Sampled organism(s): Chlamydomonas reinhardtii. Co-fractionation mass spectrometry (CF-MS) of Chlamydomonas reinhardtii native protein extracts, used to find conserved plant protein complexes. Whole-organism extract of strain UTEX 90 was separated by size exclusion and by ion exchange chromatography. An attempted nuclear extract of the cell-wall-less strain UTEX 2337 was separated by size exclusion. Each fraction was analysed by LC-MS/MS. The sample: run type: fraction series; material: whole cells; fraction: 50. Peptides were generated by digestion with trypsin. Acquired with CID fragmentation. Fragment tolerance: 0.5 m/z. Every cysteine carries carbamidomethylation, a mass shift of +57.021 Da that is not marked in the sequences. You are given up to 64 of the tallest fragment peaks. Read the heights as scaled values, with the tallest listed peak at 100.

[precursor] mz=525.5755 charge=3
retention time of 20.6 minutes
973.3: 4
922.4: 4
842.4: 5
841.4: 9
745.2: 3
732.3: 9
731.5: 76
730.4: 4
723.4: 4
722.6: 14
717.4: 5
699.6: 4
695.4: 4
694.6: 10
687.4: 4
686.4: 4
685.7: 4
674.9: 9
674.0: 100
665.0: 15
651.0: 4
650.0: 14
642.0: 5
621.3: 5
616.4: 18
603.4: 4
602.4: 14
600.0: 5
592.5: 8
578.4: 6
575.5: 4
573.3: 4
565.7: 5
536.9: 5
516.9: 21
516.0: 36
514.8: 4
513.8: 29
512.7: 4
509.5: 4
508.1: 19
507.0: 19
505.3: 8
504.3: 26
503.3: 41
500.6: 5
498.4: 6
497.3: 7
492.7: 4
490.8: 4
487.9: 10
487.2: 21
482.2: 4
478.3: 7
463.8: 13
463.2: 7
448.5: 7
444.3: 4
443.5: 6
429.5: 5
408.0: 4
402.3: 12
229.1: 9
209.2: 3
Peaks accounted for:
y3	402.3
y4	503.3
y5	602.4
y6	717.4
y8(2+)	497.3
y10(2+)	616.4
y11(2+)	674.0
y12(2+)	731.5
b2	229.1
b8	973.3
b8(2+)	487.2
b9(2+)	536.9
y11-18(2+)	665.0
y5 13C	603.4
Possible peptides:
#1 LDDTHM[Oxidation]EDVTQVR, 0.99
Mods: oxidation on M6 | Elemental formula: C63H103N19O26S | Calculated monoisotopic mass: 1573.7042 Da | Error: +0.3 ppm | Share of listed intensity explained: 45% | Protein: Uncharacterized protein (CHLRE_03g178050v5, A0A2K3DXJ1) | Residues: 165-177